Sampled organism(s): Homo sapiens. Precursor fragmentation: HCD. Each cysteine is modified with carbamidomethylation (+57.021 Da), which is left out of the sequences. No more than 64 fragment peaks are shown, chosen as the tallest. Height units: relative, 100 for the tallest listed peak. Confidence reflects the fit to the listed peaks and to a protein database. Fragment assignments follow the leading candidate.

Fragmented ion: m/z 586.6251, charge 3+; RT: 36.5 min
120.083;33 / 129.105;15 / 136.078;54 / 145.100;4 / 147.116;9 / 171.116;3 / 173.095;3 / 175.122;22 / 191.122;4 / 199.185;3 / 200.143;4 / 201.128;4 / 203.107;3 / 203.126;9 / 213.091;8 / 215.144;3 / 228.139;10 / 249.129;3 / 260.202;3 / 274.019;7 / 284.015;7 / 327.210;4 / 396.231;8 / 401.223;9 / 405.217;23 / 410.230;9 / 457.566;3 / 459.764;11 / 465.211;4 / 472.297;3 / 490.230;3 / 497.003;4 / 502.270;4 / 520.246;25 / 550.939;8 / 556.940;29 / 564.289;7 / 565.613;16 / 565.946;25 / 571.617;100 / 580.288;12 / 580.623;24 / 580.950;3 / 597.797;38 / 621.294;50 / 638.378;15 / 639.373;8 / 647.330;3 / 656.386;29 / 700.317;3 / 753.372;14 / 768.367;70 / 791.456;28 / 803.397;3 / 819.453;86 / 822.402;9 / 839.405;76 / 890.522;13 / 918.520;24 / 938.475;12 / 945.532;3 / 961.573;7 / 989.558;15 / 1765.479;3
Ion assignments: 120.083 (immonium F); 136.078 (immonium Y); 175.122 (y1); 405.217 (y3); 520.246 (y4); 580.623 (parent-H2O^3); 580.950 (parent-NH3^3); 621.294 (y5); 768.367 (y6); 839.405 (y7); 938.475 (y8)
Proposed peptide: NRTTPSYVAFTDTER [very high, 99%]
Mods: none
Elemental formula: C75H116N22O27
Precursor mass error: +8.8 ppm
Observed mass: 1756.853 Da